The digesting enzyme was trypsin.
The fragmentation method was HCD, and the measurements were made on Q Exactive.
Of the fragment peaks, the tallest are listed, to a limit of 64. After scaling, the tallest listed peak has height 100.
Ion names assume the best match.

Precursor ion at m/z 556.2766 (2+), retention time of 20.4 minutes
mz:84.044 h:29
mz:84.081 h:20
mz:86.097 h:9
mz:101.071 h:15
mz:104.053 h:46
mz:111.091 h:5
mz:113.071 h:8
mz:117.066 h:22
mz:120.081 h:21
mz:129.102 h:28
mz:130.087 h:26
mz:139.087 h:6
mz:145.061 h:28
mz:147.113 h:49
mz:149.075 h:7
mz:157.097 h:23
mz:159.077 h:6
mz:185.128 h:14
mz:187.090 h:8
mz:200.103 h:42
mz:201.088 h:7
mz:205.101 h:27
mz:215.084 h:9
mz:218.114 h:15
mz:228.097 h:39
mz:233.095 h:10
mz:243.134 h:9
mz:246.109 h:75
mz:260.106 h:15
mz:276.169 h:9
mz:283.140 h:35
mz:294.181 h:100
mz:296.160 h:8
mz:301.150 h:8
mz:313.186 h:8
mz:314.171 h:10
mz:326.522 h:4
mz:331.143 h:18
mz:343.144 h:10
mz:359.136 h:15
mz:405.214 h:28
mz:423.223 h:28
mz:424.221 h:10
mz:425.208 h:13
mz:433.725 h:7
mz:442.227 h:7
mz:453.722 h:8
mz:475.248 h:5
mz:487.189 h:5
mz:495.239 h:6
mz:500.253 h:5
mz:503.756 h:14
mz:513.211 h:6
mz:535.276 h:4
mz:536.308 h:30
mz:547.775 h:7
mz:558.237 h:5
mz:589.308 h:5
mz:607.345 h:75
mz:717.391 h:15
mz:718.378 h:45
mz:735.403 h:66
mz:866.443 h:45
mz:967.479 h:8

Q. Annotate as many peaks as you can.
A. 84.04: immonium E-H2O, 84.08: immonium K-NH3, 86.10: immonium L/I, 101.07: immonium Q, 104.05: immonium M, 117.07: a2, 120.08: immonium F, 129.10: y1-H2O, 130.09: y1-NH3, 145.06: b2, 147.11: y1, 159.08: int. GT, 185.13: int. AL, 200.10: int. QA, 205.10: int. TM-CO, 215.08: int. TM-H2O, 218.11: a3, 228.10: b3-H2O, 233.10: int. TM, 243.13: int. LE, 246.11: b3, 260.11: int. MQ, 276.17: y2-H2O, 294.18: y2, 296.16: int. ALE-H2O, 313.19: int. QAL, 314.17: int. ALE, 331.14: int. MQA, 359.14: b4-H2O, 405.21: y3-H2O, 423.22: y3, 425.21: y7-NH3^2, 433.73: y7^2, 442.23: int. QALE, 475.25: y8-H2O^2, 503.76: y9-H2O^2, 536.31: y4, 558.24: b6-H2O, 607.35: y5, 717.39: y6-H2O, 718.38: y6-NH3, 735.40: y6, 866.44: y7

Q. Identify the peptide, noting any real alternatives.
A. SGTMQALEFK - 0.99

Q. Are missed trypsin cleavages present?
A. No.

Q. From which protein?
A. Jacalin-related lectin 10 (JAL10, Q8GWI7, Arabidopsis thaliana), residues 108 to 117 (shared; other genes: 3).

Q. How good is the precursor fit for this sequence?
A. Using the theoretical m/z of 556.2762, one obtains an error of +0.6 ppm.

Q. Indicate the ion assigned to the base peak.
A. m/z 294.181 is due to y2, that is, the last 2 residues (FK), charge 1+.